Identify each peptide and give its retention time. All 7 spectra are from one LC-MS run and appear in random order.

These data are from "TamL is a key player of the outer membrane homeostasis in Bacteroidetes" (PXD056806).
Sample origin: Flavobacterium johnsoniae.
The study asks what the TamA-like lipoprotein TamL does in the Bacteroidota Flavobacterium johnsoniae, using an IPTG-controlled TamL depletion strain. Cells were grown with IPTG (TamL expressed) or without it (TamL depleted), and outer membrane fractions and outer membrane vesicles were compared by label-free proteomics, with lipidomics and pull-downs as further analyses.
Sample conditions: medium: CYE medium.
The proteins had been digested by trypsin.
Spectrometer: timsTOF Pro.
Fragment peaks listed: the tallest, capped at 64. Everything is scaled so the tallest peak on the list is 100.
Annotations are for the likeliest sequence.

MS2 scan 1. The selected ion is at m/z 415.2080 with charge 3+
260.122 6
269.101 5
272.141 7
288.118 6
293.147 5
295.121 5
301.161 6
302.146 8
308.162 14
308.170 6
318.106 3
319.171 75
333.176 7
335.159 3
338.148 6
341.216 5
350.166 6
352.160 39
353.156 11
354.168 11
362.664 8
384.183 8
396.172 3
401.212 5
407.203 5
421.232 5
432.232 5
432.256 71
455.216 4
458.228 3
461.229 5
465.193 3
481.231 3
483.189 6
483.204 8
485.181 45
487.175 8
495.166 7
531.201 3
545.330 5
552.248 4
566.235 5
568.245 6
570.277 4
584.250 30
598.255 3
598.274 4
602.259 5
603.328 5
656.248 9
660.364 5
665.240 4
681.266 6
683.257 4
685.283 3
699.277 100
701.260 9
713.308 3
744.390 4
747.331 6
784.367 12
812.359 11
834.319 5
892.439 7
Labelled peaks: y3 +SGR 319.171 | y4 +I 432.256 | y5 +L 545.330 | y6 +D 660.364 | y8 +MT 892.439 | b3 +DVH 352.160 | b4 +M 483.204 | b5 +T 584.250 | b6 +D 699.277 | b7 +L 812.359 | y3-H2O 301.161 | y3-NH3 302.146 | y7-NH3 744.390 | b4-H2O 465.193 | b5-H2O 566.235 | b6-H2O 681.266 | a7 784.367 | int. HMTD 485.181
Assignment: DVHMTDLISGR
Conf.: near certain, 99%
Retention time: 51.7 min

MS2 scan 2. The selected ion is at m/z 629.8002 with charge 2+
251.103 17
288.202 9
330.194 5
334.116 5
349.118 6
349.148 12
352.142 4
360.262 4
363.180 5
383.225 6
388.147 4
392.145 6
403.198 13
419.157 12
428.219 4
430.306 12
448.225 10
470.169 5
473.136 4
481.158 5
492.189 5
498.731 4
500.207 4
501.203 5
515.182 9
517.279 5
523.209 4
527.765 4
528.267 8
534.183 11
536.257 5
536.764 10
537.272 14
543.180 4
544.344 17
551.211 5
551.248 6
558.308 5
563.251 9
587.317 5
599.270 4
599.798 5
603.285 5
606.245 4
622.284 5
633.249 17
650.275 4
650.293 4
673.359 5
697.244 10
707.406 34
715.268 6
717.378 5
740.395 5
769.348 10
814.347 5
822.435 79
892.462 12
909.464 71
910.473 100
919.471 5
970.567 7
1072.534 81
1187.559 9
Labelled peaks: y4 430.306 | y5 +N 544.344 | y6 +Y 707.406 | y7 +D 822.435 | y8 +S 909.464 | y9 +Y 1072.534 | y9 2+ 536.764 | y10 +D 1187.559 | b6 715.268 | y9-H2O 2+ 527.765 | b4-H2O 419.157 | b5-H2O 534.183 | b6-H2O 697.244 | int. YS 251.103 | int. YNA 349.148 | int. DYSD 481.158
Assignment: ADYSDYNAVIK
Conf.: near certain, 99%
Retention time: 41.5 min

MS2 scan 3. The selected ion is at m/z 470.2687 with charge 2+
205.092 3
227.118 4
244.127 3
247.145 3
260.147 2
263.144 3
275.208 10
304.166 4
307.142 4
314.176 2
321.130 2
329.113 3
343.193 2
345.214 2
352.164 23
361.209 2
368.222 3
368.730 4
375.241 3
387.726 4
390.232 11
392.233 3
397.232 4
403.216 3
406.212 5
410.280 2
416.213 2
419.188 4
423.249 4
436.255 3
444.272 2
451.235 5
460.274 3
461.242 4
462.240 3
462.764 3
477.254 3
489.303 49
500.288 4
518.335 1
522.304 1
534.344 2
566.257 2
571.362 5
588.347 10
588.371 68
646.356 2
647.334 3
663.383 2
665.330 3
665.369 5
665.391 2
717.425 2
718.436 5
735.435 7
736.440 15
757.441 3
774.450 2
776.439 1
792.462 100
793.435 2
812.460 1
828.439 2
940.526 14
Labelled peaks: y2 +KK 275.208 | y3 +D 390.232 | y4 +V 489.303 | y5 +V 588.371 | y6 +F 735.435 | y6 2+ 368.222 | y7 +G 792.462 | b3 +FGF 352.164 | b4 +V 451.235 | b6 +VD 665.330 | b7 +K 793.435 | y6-H2O 717.425 | y7-H2O 774.450 | y7-H2O 2+ 387.726 | int. DK 244.127 | int. FV 247.145 | int. GFV 304.166 | int. FVVD 461.242
Assignment: FGFVVDKK
Conf.: near certain, 99%
Retention time: 35.2 min

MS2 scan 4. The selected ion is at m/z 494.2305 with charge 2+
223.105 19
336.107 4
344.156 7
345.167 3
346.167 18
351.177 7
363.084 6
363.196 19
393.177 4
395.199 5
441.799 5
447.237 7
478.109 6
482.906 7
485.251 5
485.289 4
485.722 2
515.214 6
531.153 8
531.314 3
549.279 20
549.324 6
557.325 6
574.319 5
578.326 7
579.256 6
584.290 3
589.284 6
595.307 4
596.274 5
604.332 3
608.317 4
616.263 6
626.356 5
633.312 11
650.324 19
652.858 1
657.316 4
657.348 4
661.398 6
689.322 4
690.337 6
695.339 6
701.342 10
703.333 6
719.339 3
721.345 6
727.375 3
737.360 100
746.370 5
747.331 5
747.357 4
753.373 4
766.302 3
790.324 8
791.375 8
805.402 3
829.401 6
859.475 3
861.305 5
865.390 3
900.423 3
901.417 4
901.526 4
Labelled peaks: y3 +STR 363.196 | y4 +W 549.279 | y5 +T 650.324 | y6 +S 737.360 | y7 +Y 900.423 | a2 223.105 | parent-NH3 2+ 485.722
Assignment: SYSTWSTR
Conf.: near certain, 99%
Retention time: 20.4 min

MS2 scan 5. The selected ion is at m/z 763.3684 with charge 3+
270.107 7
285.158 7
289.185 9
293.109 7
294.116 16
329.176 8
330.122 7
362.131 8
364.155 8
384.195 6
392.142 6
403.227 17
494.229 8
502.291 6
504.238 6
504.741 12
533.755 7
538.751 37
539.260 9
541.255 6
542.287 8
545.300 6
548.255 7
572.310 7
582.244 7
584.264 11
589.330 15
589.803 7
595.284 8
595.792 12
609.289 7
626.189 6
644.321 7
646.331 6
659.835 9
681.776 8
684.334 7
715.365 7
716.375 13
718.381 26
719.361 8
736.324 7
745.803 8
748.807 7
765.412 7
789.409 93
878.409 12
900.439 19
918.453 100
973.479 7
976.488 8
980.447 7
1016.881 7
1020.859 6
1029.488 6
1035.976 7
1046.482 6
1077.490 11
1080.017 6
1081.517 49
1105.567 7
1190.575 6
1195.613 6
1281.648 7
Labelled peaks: y3 +AAK 289.185 | y4 +N 403.227 | y5 +V 502.291 | y6 +S 589.330 | y7 +E 718.381 | y8 +A 789.409 | y9 +E 918.453 | y10 +Y 1081.517 | y10 2+ 541.255 | y12 +SL 1281.648 | y18 2+ 980.447 | b3 +IQS 329.176 | b6 +SID 644.321 | b7 +A 715.365 | b8 +Y 878.409 | y6-NH3 572.310 | y9-H2O 900.439 | b10-NH3 1077.490 | b11-NH3 1190.575 | int. YE 293.109
Assignment: IQSSIDAYESLYEAESVNAAK
Conf.: near certain, 99%
Retention time: 69.3 min

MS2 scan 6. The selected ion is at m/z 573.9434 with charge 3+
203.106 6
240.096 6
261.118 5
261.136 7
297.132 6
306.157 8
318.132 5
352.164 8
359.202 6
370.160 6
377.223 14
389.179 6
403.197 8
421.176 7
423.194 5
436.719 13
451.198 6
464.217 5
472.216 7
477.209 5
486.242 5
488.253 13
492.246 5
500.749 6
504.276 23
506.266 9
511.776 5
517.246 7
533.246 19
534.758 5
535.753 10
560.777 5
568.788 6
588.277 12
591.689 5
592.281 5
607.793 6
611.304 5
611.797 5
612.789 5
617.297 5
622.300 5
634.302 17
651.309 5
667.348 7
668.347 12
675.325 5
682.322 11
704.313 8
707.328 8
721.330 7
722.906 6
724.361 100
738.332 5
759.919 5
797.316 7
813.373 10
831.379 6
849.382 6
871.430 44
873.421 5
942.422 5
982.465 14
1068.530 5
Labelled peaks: y4 504.276 | y5 +Y 667.348 | y6 +G 724.361 | y7 +F 871.430 | b5 533.246 | b6 +T 634.302 | b7 +S 721.330 | b8 +Q 849.382 | y6-NH3 707.328 | y8-NH3 982.465 | y9-H2O 1068.530 | y9-H2O 2+ 534.758 | b3-H2O 297.132 | b8-H2O 831.379 | int. TSQF 464.217 | int. GYQQ 477.209
Assignment: GAWFATSQFGYQQTK
Conf.: near certain, 99%
Retention time: 64.9 min

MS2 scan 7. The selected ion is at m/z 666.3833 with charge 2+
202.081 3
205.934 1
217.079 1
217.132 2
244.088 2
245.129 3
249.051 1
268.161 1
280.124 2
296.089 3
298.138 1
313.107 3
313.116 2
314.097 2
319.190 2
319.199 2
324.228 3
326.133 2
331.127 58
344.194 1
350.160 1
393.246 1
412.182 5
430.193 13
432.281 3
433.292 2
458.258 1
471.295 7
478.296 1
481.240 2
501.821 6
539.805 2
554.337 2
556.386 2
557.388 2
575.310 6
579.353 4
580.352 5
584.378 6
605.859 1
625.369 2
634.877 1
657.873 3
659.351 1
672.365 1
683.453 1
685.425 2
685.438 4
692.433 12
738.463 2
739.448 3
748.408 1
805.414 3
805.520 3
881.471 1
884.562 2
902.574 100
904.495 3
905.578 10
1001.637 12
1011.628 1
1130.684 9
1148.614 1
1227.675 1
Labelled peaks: y3 +TAK 319.199 | y4 +L 432.281 | y5 +F 579.353 | y6 +I 692.433 | y7 +I 805.520 | y8 +P 902.574 | y9 +V 1001.637 | y10 +E 1130.684 | b2 +NS 202.081 | b3 +E 331.127 | b4 +V 430.193 | y8-H2O 884.562 | b3-H2O 313.116 | b3-NH3 314.097 | b4-H2O 412.182 | parent-NH3 2+ 657.873 | int. PII 324.228 | int. PIIF 471.295 | int. PIIFL 584.378 | int. PIIFLT 685.425
Assignment: NSEVPIIFLTAK
Conf.: near certain, 99%
Retention time: 75.5 min